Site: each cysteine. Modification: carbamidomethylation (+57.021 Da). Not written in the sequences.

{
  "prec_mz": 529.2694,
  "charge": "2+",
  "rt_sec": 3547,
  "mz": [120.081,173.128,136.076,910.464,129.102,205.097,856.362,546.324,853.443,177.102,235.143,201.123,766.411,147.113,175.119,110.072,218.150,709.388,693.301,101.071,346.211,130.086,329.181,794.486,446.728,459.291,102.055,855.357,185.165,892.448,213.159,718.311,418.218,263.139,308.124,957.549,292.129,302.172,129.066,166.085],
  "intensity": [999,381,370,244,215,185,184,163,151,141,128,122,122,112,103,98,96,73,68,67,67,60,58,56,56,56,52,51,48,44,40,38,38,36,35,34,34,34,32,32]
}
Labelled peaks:
- immonium Q, 101.071
- immonium F, 120.081
- y1-H2O, 129.102
- y1-NH3, 130.086
- immonium Y, 136.076
- y1, 147.113
- a2, 177.102
- y2-NH3, 201.123
- b2, 205.097
- y2, 218.150
- b3, 292.129
- internal-SGY, 308.124
- y3-NH3, 329.181
- y3, 346.211
- y8-H2O^2, 418.218
- y9-H2O^2, 446.728
- y4, 459.291
- y5, 546.324
- y6, 709.388
- y7, 766.411
- y8, 853.443
- y9-H2O, 892.448
- y9, 910.464
Proposed peptide: FGSGYSLQAK
Match probability: 0.99
Precursor error: +0.2 ppm
Backbone bonds with an ion: 9 of 9
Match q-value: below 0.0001
Precursor neutral mass: 1056.524 Da

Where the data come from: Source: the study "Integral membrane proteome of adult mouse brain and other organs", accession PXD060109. Organism: Mus musculus. Digested with trypsin.